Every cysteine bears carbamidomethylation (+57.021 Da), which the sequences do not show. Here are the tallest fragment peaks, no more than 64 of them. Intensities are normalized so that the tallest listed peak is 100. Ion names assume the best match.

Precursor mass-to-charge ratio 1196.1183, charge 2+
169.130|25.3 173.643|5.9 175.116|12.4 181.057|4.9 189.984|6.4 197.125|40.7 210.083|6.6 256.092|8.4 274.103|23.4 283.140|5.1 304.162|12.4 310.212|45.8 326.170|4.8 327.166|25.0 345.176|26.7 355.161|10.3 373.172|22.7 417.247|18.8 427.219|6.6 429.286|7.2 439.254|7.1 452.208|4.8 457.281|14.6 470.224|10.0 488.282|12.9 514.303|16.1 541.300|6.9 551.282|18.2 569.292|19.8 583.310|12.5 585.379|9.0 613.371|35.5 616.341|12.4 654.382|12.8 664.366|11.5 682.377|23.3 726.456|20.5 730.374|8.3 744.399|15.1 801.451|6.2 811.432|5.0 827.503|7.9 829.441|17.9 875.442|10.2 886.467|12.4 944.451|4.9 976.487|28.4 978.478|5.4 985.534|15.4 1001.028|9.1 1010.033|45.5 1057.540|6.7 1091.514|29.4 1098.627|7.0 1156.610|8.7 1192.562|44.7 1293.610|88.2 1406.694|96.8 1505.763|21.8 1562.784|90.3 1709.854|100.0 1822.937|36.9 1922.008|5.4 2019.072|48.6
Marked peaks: {"y_2 +ER": 304.162, "y_3 +L": 417.247, "y_4 +A": 488.282, "y_5 +Q": 616.341, "y_6 +Q": 744.399, "y_7 +M": 875.442, "y_8 +T": 976.487, "y_9 +D": 1091.514, "y_10 +T": 1192.562, "y_11 +T": 1293.610, "y_12 +L": 1406.694, "y_13 +V": 1505.763, "y_14 +G": 1562.784, "y_15 +F": 1709.854, "y_16 +I": 1822.937, "y_17 +V": 1922.008, "y_18 +P": 2019.072, "y_18++": 1010.033, "b_3 +ESG": 274.103, "b_4 +V": 373.172, "b_5 +P": 470.224, "b_6 +V": 569.292, "b_7 +I": 682.377, "b_8 +F": 829.441, "b_9 +G": 886.467, "b_10 +V": 985.534, "b_11 +L": 1098.627, "y_18-H2O++": 1001.028, "b_3-H2O": 256.092, "b_4-H2O": 355.161, "b_6-H2O": 551.282, "b_7-H2O": 664.366, "b_8-H2O": 811.432, "a_4": 345.176, "a_6": 541.300, "a_7": 654.382, "a_8": 801.451, "internal-PVI": 310.212, "internal-PVIF": 457.281, "internal-PVIFG": 514.303, "internal-PVIFGV": 613.371}
Candidate: ESGVPVIFGVLTTDTMQQALER
Confidence in the match: 99%
Modifications: none
Chemical formula: C104H171N27O35S
Theoretical neutral mass: 2390.2152 Da
Matched intensity: 82%
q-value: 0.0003
Observed mass: 2390.222 Da
Order not shown by the fragments: E1-G3, E21-R22

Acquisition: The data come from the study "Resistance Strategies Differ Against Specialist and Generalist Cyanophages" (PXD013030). Recorded for this sample: organism: Synechococcus; treatment: cyanophage infection. The proteins underwent trypsin digestion. These are HCD spectra acquired on Q Exactive.